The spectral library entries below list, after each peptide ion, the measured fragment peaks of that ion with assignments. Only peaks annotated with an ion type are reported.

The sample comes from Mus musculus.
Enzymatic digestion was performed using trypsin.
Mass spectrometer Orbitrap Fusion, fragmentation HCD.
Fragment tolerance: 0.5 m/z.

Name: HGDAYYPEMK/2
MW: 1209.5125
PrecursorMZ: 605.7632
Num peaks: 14
129.07 855 y(1)-18
136.11 648 immonium Y
147.09 677 y(1)
195.08 796 b(2)
278.07 788 y(2)
310.13 149 b(3)
381.11 240 b(4)
504.24 875 y(4)
544.07 469 b(5)
667.30 244 y(5)
707.29 999 b(6)
708.27 320 b(6) iso1
933.44 291 b(8)
1073.34 232 y(9)
Estimated confidence: almost certain, 98%